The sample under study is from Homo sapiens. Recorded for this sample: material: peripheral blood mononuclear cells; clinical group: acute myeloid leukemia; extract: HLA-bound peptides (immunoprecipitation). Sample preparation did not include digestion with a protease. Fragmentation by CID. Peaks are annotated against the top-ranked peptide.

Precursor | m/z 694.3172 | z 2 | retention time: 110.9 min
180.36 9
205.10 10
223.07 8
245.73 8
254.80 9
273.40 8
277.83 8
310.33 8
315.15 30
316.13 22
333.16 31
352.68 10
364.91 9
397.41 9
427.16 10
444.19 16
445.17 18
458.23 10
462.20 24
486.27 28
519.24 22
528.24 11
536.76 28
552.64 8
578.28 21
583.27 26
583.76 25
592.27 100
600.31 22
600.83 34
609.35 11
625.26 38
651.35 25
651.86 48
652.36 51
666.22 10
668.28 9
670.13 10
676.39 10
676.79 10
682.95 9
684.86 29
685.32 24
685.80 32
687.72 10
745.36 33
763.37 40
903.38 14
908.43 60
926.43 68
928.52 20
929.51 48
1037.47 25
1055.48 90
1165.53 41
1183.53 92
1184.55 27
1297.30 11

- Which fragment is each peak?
  205.10	y1
333.16	y2
462.20	y3
625.26	y4
486.27	b4
600.31	b5
763.37	b6
926.43	b7
1055.48	b8
528.24	b8(2+)
1183.53	b9
592.27	b9(2+)
315.15	y2-H2O
316.13	y2-NH3
444.19	y3-H2O
445.17	y3-NH3
583.27	b5-NH3
745.36	b6-H2O
908.43	b7-H2O
1037.47	b8-H2O
519.24	b8-H2O(2+)
1165.53	b9-H2O
583.76	b9-NH3(2+)
685.32	precursor-H2O(2+)
685.80	precursor-NH3(2+)

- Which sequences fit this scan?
  #1 ESLRNYYEQW	0.99

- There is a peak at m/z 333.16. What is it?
  The identity of the m/z 333.16 peak is y2: the last 2 residues (QW), charge 1+.

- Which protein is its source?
  Heterogeneous nuclear ribonucleoproteins A2/B1 (HNRNPA2B1, P22626), residues 35 to 44.